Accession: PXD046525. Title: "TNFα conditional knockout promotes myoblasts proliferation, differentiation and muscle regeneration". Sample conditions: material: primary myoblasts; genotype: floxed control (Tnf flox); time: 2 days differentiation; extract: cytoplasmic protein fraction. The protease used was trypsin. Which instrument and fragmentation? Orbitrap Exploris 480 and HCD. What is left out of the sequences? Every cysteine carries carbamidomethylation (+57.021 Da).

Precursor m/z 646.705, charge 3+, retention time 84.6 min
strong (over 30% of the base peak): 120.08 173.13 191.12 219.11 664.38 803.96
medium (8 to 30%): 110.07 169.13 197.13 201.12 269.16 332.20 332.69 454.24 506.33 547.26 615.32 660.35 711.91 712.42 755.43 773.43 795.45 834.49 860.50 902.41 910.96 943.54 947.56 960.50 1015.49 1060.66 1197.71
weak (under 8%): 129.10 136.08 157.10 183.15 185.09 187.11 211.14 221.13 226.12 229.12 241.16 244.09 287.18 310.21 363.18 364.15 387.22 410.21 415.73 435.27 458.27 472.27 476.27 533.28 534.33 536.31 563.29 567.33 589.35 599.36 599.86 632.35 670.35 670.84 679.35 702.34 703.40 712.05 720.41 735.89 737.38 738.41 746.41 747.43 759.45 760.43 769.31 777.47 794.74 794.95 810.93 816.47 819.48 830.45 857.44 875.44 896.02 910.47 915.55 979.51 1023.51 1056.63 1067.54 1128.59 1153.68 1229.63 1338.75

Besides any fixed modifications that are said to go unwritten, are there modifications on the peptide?
Nope.

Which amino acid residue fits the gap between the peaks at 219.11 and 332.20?
The separation is 113.09, consistent with leucine or isoleucine (L/I) at residue mass 113.08.

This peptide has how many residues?
18 residues long.

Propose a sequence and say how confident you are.
FALPSPQHILGLPIGQHI
Chance of being right: 99%

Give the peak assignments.
110.07	imm H
120.08	imm F
157.10	internal-PS-CO
183.15	internal-LP-CO
185.09	internal-PS
191.12	a2
211.14	internal-LP
219.11	b2
226.12	internal-PQ
269.16	y2
332.20	b3
332.69	y6²⁺
363.18	internal-PQH
410.21	internal-PSPQ
454.24	y4
476.27	internal-PQHI
533.28	internal-PIGQH
536.31	y15³⁺
547.26	internal-PSPQH
567.33	y5
589.35	internal-PQHIL
599.36	y11²⁺
599.86	y11²⁺ M+1
660.35	internal-PSPQHI
664.38	y6
703.40	y13-NH3²⁺
711.91	y13²⁺
712.42	y13²⁺ M+1
755.43	y14²⁺
777.47	y7
794.95	y15-H2O²⁺
795.45	y15-NH3²⁺
803.96	y15²⁺
834.49	y8
860.50	y16²⁺
896.02	y17²⁺
947.56	y9
1060.66	y10
1197.71	y11